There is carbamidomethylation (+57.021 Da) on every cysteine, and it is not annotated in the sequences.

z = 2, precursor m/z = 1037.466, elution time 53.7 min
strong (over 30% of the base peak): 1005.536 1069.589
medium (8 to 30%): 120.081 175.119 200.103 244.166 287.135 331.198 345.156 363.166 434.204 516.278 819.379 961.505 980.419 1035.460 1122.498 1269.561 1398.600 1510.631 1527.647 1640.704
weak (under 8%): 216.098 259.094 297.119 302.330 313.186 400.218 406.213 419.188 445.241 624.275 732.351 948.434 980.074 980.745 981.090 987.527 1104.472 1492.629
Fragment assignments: 244.17 y2, 331.20 y3, 445.24 y4, 516.28 y5, 732.35 y7, 819.38 y8, 948.43 y9, 1035.46 y10, 1122.50 y11, 1269.56 y12, 1398.60 y13, 1527.65 y14, 363.17 b3, 434.20 b4, 313.19 y3-H2O, 1104.47 y11-H2O, 1510.63 y14-NH3, 345.16 b3-H2O, 200.10 int. QA, 216.10 int. SQ, 259.09 int. EE, 287.14 int. SQA, 400.22 int. SQAI, 120.08 immonium F
Proposed peptide: FSQAIEEFSSESSEANSPK
Chance of being right: 0.99
Elemental formula: C88H132N22O36
Explained intensity: 51%
Bond coverage: 14 of 18
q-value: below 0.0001
From protein: Seminal vesicle secretory protein 6 (Svs6, Q64356)
Measured neutral mass: 2072.917 Da

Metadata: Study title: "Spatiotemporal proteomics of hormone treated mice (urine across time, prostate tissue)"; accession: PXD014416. Biological source: Mus musculus. Recorded for this sample: material: prostate; treatment: untreated; time: 8 weeks. The peptides result from digestion with trypsin. How were the spectra acquired? On Q Exactive, using HCD.